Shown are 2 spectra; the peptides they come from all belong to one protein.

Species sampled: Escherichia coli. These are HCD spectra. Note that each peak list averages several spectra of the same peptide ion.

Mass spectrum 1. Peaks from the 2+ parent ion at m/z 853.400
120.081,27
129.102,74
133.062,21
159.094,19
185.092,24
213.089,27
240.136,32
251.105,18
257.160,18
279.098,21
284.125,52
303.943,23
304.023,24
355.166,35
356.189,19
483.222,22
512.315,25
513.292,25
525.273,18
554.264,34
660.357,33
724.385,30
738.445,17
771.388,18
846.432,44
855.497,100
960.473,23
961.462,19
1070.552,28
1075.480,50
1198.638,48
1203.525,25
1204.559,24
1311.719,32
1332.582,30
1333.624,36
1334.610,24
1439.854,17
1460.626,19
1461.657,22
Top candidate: RWGLFGENDQEQIN, probability 0.99
Peak assignments:
120.081,27 (Imm-F)
129.102,74 (unassigned)
133.062,21 (y1)
159.094,19 (Imm-W)
185.092,24 (unassigned)
213.089,27 (unassigned)
240.136,32 (unassigned)
251.105,18 (unassigned)
257.160,18 (unassigned)
279.098,21 (unassigned)
284.125,52 (unassigned)
303.943,23 (unassigned)
304.023,24 (unassigned)
355.166,35 (unassigned)
356.189,19 (y3-18)
483.222,22 (unassigned)
512.315,25 (unassigned)
513.292,25 (b4)
525.273,18 (unassigned)
554.264,34 (unassigned)
660.357,33 (b5)
724.385,30 (unassigned)
738.445,17 (unassigned)
771.388,18 (unassigned)
846.432,44 (b7)
855.497,100 (unassigned)
960.473,23 (b8)
961.462,19 (b8 13C)
1070.552,28 (unassigned)
1075.480,50 (b9)
1198.638,48 (unassigned)
1203.525,25 (b10)
1204.559,24 (unassigned)
1311.719,32 (unassigned)
1332.582,30 (b11)
1333.624,36 (unassigned)
1334.610,24 (unassigned)
1439.854,17 (unassigned)
1460.626,19 (b12)
1461.657,22 (unassigned)

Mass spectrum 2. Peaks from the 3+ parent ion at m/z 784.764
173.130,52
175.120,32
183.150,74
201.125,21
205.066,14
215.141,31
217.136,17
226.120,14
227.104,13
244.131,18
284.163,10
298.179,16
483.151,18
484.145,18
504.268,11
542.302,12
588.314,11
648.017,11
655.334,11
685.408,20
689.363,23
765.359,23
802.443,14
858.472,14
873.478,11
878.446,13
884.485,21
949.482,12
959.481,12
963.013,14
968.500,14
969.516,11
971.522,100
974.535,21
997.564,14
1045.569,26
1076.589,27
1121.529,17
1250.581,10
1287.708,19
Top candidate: SLPLPESELVNKATALTEAVNR, probability 0.99
Peak assignments:
173.130,52 (a2)
175.120,32 (y1)
183.150,74 (unassigned)
201.125,21 (b2)
205.066,14 (unassigned)
215.141,31 (int. LT)
217.136,17 (unassigned)
226.120,14 (int. ATA-18)
227.104,13 (int. PE)
244.131,18 (int. ATA)
284.163,10 (unassigned)
298.179,16 (b3)
483.151,18 (unassigned)
484.145,18 (unassigned)
504.268,11 (unassigned)
542.302,12 (unassigned)
588.314,11 (y5)
648.017,11 (unassigned)
655.334,11 (int. PESELV)
685.408,20 (unassigned)
689.363,23 (y6)
765.359,23 (unassigned)
802.443,14 (y7)
858.472,14 (y16^2)
873.478,11 (y8)
878.446,13 (unassigned)
884.485,21 (unassigned)
949.482,12 (unassigned)
959.481,12 (unassigned)
963.013,14 (y18-17^2)
968.500,14 (unassigned)
969.516,11 (unassigned)
971.522,100 (y18^2)
974.535,21 (y9)
997.564,14 (unassigned)
1045.569,26 (y10)
1076.589,27 (y20^2)
1121.529,17 (unassigned)
1250.581,10 (unassigned)
1287.708,19 (y12)

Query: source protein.
Putative membrane protein IgaA homolog (yrfF, P45800).

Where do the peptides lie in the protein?
RWGLFGENDQEQIN (266-279), SLPLPESELVNKATALTEAVNR (435-456).

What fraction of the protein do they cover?
Coverage: 36 of 711 residues, 5%.